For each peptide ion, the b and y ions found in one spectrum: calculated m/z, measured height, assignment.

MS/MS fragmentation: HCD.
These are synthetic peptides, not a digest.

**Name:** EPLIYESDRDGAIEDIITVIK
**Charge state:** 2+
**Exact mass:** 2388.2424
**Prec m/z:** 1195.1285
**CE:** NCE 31
# mass/charge|Abund|Ion
147.113|0.27|y1+
260.197|0.64|y2+
340.187|0.18|b3+
359.265|0.27|y3+
453.271|0.18|b4+
460.313|0.55|y4+
573.397|0.18|y5+
616.334|0.09|b5+
686.481|0.27|y6+
801.508|0.09|y7+
852.392|1.00|b15++
908.934|0.55|b16++
965.476|0.18|b17++
1016.000|0.18|b18++
1130.607|0.27|y20++
1171.693|0.18|y11+
1218.564|0.09|b10+
1703.776|0.09|b15+
$$$$

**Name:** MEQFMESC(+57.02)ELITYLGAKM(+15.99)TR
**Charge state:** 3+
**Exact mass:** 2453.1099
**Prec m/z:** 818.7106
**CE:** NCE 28
# mass/charge|Abund|Ion
175.119|0.21|y1+
261.090|0.79|b2+
389.149|0.93|b3+
528.779|0.07|y9++
536.217|0.21|b4+
641.863|0.07|y11++
679.356|0.57|y6+
706.384|0.07|y12++
786.400|0.29|y13++
792.440|0.07|y7+
829.916|1.00|y14++
894.437|0.93|y15++
955.503|0.29|y8+
959.957|0.93|y16++
1033.491|1.00|y17++
1056.551|0.64|y9+
1097.521|0.36|y18++
1169.635|0.14|y10+
$$$$

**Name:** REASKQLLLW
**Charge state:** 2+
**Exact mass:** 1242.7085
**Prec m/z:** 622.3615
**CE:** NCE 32
# mass/charge|Abund|Ion
205.097|0.62|y1+
286.151|0.04|b2+
286.661|0.03|b5++
318.181|0.55|y2+
350.690|0.13|b6++
357.188|0.11|b3+
407.233|0.93|b7++
444.220|0.18|b4+
463.775|1.00|b8++
520.317|0.61|b9++
572.315|0.43|b5+
700.374|0.39|b6+
813.458|0.55|b7+
926.542|0.79|b8+
1039.626|0.13|b9+
$$$$

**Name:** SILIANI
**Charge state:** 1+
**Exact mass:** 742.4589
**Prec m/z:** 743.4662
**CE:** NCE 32
# mass/charge|Abund|Ion
132.102|0.02|y1+
201.123|0.47|b2+
246.145|0.12|y2+
314.207|1.00|b3+
317.182|0.06|y3+
427.292|0.18|b4+
430.266|0.03|y4+
498.329|0.07|b5+
543.350|0.01|y5+
$$$$

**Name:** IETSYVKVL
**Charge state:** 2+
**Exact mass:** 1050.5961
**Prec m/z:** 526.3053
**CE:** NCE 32
# mass/charge|Abund|Ion
132.102|0.16|y1+
231.170|0.12|y2+
243.134|1.00|b2+
311.202|0.01|y5++
344.182|0.09|b3+
359.265|0.55|y3+
458.334|0.19|y4+
460.758|0.03|b8++
594.277|0.03|b5+
621.397|0.12|y5+
693.345|0.03|b6+
708.429|0.13|y6+
809.477|0.42|y7+
821.440|0.02|b7+
920.509|0.12|b8+
938.519|0.17|y8+
$$$$

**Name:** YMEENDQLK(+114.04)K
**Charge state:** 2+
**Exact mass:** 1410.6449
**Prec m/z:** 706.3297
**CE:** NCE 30
# mass/charge|Abund|Ion
147.113|0.22|y1+
295.111|0.47|b2+
389.251|0.44|y2+
424.154|0.19|b3+
430.235|0.02|y6++
494.757|0.02|y7++
502.335|0.20|y3+
553.196|0.06|b4+
559.278|0.08|y8++
624.798|0.17|y9++
630.393|0.18|y4+
667.239|0.02|b5+
745.420|0.22|y5+
782.266|0.03|b6+
859.463|0.44|y6+
910.325|0.02|b7+
988.506|0.51|y7+
1023.409|0.02|b8+
1117.548|1.00|y8+
1248.589|0.17|y9+
1265.547|0.03|b9+
$$$$

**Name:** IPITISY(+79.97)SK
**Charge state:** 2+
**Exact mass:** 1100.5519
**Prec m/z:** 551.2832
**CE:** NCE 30
# mass/charge|Abund|Ion
147.113|0.03|y1+
211.144|0.44|b2+
234.145|0.02|y2+
324.228|0.03|b3+
425.276|0.05|b4+
446.215|0.01|y7++
477.174|0.07|y3+
494.741|0.89|y8++
564.207|0.30|y4+
677.291|0.26|y5+
778.338|1.00|y6+
891.422|0.39|y7+
988.475|0.22|y8+
$$$$

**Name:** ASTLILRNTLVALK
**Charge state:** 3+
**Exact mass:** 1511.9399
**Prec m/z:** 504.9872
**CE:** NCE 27
# mass/charge|Abund|Ion
147.113|0.07|y1+
159.076|0.14|b2+
260.124|0.02|b3+
260.197|0.04|y2+
331.234|0.07|y3+
373.208|0.04|b4+
430.302|0.08|y4+
457.793|0.06|y8++
514.335|0.38|y9++
543.386|0.03|y5+
570.877|1.00|y10++
627.419|0.86|y11++
677.943|1.00|y12++
721.459|0.43|y13++
758.477|0.03|y7+
$$$$

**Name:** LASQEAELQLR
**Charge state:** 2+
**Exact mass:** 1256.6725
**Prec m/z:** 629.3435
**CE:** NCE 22
# mass/charge|Abund|Ion
175.119|0.14|y1+
185.128|0.40|b2+
272.160|0.13|b3+
288.203|0.24|y2+
400.219|0.15|b4+
416.262|0.30|y3+
493.767|0.20|y8++
529.262|0.40|b5+
529.346|0.36|y4+
537.283|1.00|y9++
572.801|0.15|y10++
600.299|0.10|b6+
658.388|0.41|y5+
729.425|0.83|y6+
842.425|0.07|b8+
858.468|0.96|y7+
970.484|0.10|b9+
986.527|0.19|y8+
1073.559|0.58|y9+
1083.568|0.03|b10+
1144.596|0.13|y10+
$$$$

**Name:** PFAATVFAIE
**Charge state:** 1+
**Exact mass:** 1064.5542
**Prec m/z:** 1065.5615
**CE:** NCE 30
# mass/charge|Abund|Ion
245.128|0.40|b2+
261.145|0.05|y2+
316.166|1.00|b3+
387.203|0.83|b4+
479.250|0.02|y4+
488.250|0.56|b5+
587.319|0.29|b6+
734.387|0.20|b7+
805.424|0.14|b8+
918.508|0.04|b9+
$$$$

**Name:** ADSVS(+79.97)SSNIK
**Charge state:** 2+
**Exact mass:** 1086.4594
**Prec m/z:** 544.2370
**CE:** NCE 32
# mass/charge|Abund|Ion
147.113|0.50|y1+
187.071|1.00|b2+
260.197|0.13|y2+
274.103|0.41|b3+
374.240|0.12|y3+
407.689|0.09|y7++
451.205|0.22|y8++
461.272|0.24|y4+
548.304|0.39|y5+
715.302|1.00|y6+
1016.430|0.07|y9+
$$$$

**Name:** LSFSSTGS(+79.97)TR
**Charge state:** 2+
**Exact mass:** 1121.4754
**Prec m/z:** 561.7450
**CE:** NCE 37
# mass/charge|Abund|Ion
175.119|0.64|y1+
201.123|1.00|b2+
276.167|0.86|y2+
443.165|0.04|y3+
500.186|0.09|y4+
601.234|0.22|y5+
688.266|0.38|y6+
775.298|0.56|y7+
922.367|0.20|y8+
1009.399|0.11|y9+
$$$$

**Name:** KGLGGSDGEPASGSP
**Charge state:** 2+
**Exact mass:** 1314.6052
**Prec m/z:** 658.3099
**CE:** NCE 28
# mass/charge|Abund|Ion
116.071|1.00|y1+
203.103|0.24|y2+
260.124|0.04|y3+
299.208|0.02|b3+
347.156|0.04|y4+
401.190|0.04|b9++
449.717|0.17|b10++
485.235|0.14|b11++
500.283|0.02|b6+
515.246|0.19|y6+
528.751|0.11|b12++
557.262|0.11|b13++
600.778|0.20|b14++
615.310|0.06|b7+
672.331|0.02|b8+
801.374|0.79|b9+
898.427|0.01|b10+
969.464|0.33|b11+
1056.496|0.19|b12+
1113.517|0.19|b13+
1200.549|0.59|b14+
$$$$

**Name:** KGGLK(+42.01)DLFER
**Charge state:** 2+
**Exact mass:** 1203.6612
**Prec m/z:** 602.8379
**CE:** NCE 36
# mass/charge|Abund|Ion
175.119|0.24|y1+
186.124|0.05|b2+
243.145|0.02|b3+
304.162|0.05|y2+
356.229|0.04|b4+
425.227|0.03|y6++
451.230|0.09|y3+
526.335|0.04|b5+
564.314|0.35|y4+
641.362|0.10|b6+
679.341|0.27|y5+
754.446|0.03|b7+
849.446|0.30|y6+
901.514|0.03|b8+
962.531|0.08|y7+
1019.552|0.28|y8+
1030.557|0.03|b9+
1076.573|1.00|y9+
$$$$